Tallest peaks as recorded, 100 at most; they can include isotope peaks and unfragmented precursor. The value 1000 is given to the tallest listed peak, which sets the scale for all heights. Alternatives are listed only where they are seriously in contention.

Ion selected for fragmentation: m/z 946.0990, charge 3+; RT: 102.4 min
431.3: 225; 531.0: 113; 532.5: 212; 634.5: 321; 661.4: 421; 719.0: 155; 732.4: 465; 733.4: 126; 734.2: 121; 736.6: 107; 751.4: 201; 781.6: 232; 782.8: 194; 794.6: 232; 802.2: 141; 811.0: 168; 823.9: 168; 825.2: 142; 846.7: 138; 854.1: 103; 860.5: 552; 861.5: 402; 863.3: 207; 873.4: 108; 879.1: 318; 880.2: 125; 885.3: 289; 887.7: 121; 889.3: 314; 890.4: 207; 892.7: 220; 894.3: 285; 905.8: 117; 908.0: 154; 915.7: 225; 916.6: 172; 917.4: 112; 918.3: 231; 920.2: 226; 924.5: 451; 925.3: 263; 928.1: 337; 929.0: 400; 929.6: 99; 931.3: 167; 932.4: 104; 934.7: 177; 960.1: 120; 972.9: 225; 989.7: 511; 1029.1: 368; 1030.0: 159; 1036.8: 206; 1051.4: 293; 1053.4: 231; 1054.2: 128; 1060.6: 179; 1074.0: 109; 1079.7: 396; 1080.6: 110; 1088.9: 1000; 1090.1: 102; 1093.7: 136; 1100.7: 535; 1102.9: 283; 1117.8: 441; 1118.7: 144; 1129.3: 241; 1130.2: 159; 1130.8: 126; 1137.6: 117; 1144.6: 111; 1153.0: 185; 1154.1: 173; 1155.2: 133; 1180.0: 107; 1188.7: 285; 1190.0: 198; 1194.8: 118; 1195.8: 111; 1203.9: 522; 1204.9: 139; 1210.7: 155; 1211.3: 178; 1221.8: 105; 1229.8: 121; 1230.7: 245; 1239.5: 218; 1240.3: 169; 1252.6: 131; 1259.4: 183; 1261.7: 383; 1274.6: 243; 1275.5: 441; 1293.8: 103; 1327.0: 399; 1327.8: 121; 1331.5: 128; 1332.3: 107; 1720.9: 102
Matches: none found
Precursor neutral mass: 2835.275 Da

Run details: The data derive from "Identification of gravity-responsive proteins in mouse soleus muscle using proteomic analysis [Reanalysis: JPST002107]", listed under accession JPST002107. Source species: Mus musculus. Proteomic study of mouse soleus muscle under altered gravity (spaceflight, hypergravity and hindlimb unloading) to find gravity-responsive proteins linked to muscle and bone loss. Muscles from male C57BL/6J mice were analysed against matched controls, and soluble and insoluble protein fractions appear to have been measured separately. Recorded for this sample: strain: C57BL/6J; material: soleus muscle; treatment: hypergravity. Peptides were produced with trypsin as the protease. Instrument used: LTQ Orbitrap Elite. Expect fragment mass errors of up to 0.5 m/z.